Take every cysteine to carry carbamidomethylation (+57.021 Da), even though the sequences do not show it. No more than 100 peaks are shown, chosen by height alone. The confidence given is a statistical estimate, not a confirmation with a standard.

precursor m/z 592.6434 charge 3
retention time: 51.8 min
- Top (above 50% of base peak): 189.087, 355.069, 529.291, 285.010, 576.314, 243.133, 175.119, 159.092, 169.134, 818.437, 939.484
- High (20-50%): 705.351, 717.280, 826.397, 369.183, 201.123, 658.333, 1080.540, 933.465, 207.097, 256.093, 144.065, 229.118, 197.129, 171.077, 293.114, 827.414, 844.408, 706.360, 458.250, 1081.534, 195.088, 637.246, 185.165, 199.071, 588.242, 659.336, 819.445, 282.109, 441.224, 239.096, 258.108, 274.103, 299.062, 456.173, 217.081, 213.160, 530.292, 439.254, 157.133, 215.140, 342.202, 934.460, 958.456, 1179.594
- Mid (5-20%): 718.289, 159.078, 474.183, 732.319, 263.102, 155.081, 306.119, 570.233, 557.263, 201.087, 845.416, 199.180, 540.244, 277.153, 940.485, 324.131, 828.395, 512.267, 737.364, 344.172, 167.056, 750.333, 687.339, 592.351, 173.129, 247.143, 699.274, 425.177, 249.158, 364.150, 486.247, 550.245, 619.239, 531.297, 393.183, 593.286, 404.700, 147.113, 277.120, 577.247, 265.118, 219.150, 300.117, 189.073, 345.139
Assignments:
147.113,y1 +K
576.314,y5
705.351,y6 +E
818.437,y7 +I
933.465,y8 +D
1080.540,y9 +F
1179.594,y10 +V
159.078,b2 +TG
687.339,y6-H2O
344.172,y6-H2O++
706.360,y6 isotope
819.445,y7 isotope
1081.534,y9 isotope
Peptide call: TGPVIEVFDIEGSREK - fairly high, 90%
PTMs: none; Chemical formula: C78H126N20O27; Precursor mass error: -1.0 ppm; Explained intensity: 15%; From protein: NAD-specific glutamate dehydrogenase (MMYC01_210667, A0A175VPX0); Residues: 303-318; Observed mass: 1774.908 Da

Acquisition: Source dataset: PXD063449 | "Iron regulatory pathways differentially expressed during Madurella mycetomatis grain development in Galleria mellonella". Material from Madurella mycetomatis was analysed. Mycelia grown 7 days in iron-deplete medium, ground in liquid nitrogen, SDS lysis, FASP tryptic digest; 250 ng peptides on Dionex RSLCnano with Q Exactive, 2 h 13 min gradient, Top15 DDA; Proteome Discoverer search. Recorded for this sample: strain: MM55; material: mycelia; treatment: iron limitation; time: 7 days; medium: iron-deplete yeast nitrogen base with glucose and glutamine, pH 6.5; extract: SDS lysate, FASP tryptic digest. Enzyme: trypsin. MS2 spectra: HCD, acquired on Q Exactive.